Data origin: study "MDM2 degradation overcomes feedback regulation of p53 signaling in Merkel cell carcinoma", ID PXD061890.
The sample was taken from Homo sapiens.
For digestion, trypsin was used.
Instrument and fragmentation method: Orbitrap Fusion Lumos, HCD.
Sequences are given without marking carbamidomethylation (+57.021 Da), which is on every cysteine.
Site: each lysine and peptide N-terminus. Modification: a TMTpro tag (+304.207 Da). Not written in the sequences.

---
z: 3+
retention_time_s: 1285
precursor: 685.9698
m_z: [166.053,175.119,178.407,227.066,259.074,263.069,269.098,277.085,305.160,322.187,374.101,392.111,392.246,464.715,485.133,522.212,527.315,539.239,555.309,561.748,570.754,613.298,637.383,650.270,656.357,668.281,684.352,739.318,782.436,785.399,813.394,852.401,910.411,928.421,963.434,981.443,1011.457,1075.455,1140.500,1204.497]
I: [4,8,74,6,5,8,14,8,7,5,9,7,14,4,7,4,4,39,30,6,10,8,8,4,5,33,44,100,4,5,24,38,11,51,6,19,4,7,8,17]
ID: SYEEDM(ox)EIAEGCFR
How sure: high, 99%
Formula: C80[13C]7H131N19[15N]2O32S2
Precursor error: -0.5 ppm
Share of listed intensity explained: 78%
Protein's organism: Homo sapiens
Residues the ladder does not order: G11-C12
Identified fragments:
175.119 → y1
259.074 → internal-M(ox)E-H2O
263.069 → internal-DM(ox)
277.085 → internal-M(ox)E
305.160 → y2-NH3
322.187 → y2
374.101 → internal-EDM(ox)-H2O
392.111 → internal-EDM(ox)
392.246 → b1
522.212 → y4-NH3
527.315 → a2
539.239 → y4
555.309 → b2
650.270 → y5-H2O
656.357 → a3
668.281 → y5
684.352 → b3
739.318 → y6
785.399 → a4
813.394 → b4
852.401 → y7
910.411 → b5-H2O
928.421 → b5
963.434 → y8-H2O
981.443 → y8
1011.457 → b6-CH4SO
1075.455 → b6
1140.500 → b7-CH4SO
1204.497 → b7